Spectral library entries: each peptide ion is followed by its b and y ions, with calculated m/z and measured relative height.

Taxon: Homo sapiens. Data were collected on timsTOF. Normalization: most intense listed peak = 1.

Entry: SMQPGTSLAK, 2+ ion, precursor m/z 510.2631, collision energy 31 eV
218.150[0.095] [y2]
219.080[0.156] [b2]
331.234[0.268] [y3]
347.138[0.089] [b3]
418.266[0.083] [y4]
519.314[0.049] [y5]
576.335[0.104] [y6]
673.388[1.000] [y7]
801.446[0.098] [y8]
802.376[0.072] [b8]

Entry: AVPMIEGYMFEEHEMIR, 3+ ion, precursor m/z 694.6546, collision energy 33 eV
288.203[0.559] [y2]
343.176[0.495] [y5++]
407.697[0.850] [y6++]
419.243[0.414] [y3]
512.290[0.360] [b5]
545.753[0.586] [y8++]
548.286[0.333] [y4]
611.273[0.866] [y9++]
641.333[0.441] [b6]
685.345[0.425] [y5]
692.805[0.452] [y10++]
721.316[1.000] [y11++]
785.837[1.000] [y12++]
814.388[0.462] [y6]
832.360[0.941] [b14++]
842.379[0.591] [y13++]
907.899[0.597] [y14++]
943.430[0.269] [y7]
956.426[0.479] [y15++]
1090.499[0.247] [y8]
1221.539[0.280] [y9]
1441.624[0.188] [y11]
1683.750[0.312] [y13]

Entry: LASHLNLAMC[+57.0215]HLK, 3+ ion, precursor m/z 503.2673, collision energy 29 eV
260.197[0.103] [y2]
279.147[0.099] [y4++]
318.677[0.145] [b6++]
344.667[0.124] [y5++]
375.219[0.114] [b7++]
380.186[0.131] [y6++]
397.256[0.307] [y3]
409.219[0.161] [b4]
436.728[0.122] [y7++]
493.749[0.080] [y8++]
522.303[0.263] [b5]
550.291[0.079] [y9++]
557.286[0.299] [y4]
618.821[0.230] [y10++]
624.802[0.091] [b11++]
636.346[0.715] [b6]
662.337[0.360] [y11++]
681.344[0.080] [b12++]
688.327[1.000] [y5]
697.855[0.381] [y12++]
749.430[0.191] [b7]
759.364[0.546] [y6]
820.468[0.126] [b8]
872.448[0.038] [y7]
951.508[0.093] [b9]
986.491[0.060] [y8]
1099.575[0.122] [y9]
1111.539[0.078] [b10]
1236.634[0.086] [y10]

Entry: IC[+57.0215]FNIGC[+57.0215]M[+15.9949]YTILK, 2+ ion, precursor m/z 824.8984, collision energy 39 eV
260.197[0.165] [y2]
274.122[0.276] [b2]
373.281[0.490] [y3]
421.190[0.226] [b3]
474.329[0.309] [y4]
535.233[1.000] [b4]
637.392[0.362] [y5]
648.317[0.778] [b5]
784.427[0.214] [y6]
865.370[0.222] [b7]
944.458[0.140] [y7]
1001.479[0.185] [y8]
1114.563[0.230] [y9]
1175.468[0.173] [b9]
1228.606[0.609] [y10]
1276.516[0.247] [b10]
1375.675[0.313] [y11]
1389.600[0.173] [b11]

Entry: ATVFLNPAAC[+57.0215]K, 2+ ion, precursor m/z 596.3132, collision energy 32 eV
307.143[0.190] [y2]
378.181[0.183] [y3]
419.229[0.130] [b4]
449.218[0.109] [y4]
532.313[0.120] [b5]
546.270[1.000] [y5]
660.313[0.943] [y6]
773.397[0.299] [y7]
920.466[0.488] [y8]
1019.534[0.282] [y9]
1120.582[0.070] [y10]

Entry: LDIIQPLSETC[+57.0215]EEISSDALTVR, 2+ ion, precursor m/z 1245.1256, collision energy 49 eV
274.187[0.531] [y2]
342.202[0.628] [b3]
375.235[0.761] [y3]
455.286[1.000] [b4]
488.319[0.398] [y4]
559.356[0.805] [y5]
583.345[0.593] [b5]
674.383[0.885] [y6]
761.415[0.310] [y7]
793.482[0.513] [b7]
848.447[0.221] [y8]
880.514[0.248] [b8]
961.531[0.628] [y9]
1009.556[0.699] [b9]
1110.604[0.292] [b10]
1399.677[0.257] [b12]
1480.695[0.442] [y13]
1641.804[0.265] [b14]
1696.769[0.566] [y15]

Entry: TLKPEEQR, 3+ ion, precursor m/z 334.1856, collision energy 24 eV
303.178[0.324] [y2]
329.661[0.444] [y5++]
393.709[0.508] [y6++]
432.220[0.224] [y3]
561.263[0.448] [y4]
658.315[1.000] [y5]
786.410[0.272] [y6]

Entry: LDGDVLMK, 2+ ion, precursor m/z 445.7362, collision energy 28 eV
286.140[0.298] [b3]
391.237[0.236] [y3]
401.167[0.230] [b4]
490.306[0.421] [y4]
500.235[0.388] [b5]
662.354[0.736] [y6]
744.360[0.259] [b7]
777.381[1.000] [y7]

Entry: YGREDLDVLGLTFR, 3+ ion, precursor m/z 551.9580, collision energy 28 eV
353.716[0.314] [y6++]
403.250[0.163] [y7++]
423.235[0.375] [y3]
425.190[0.539] [b7++]
474.725[0.194] [b8++]
531.267[0.194] [b9++]
536.319[0.119] [y4]
593.341[1.000] [y5]
616.320[0.101] [b11++]
621.263[0.096] [b5]
706.425[0.568] [y6]
734.347[0.186] [b6]
805.493[0.065] [y7]
849.374[0.349] [b7]
920.520[0.104] [y8]
948.442[0.352] [b8]
1061.526[0.059] [b9]
1118.548[0.153] [b10]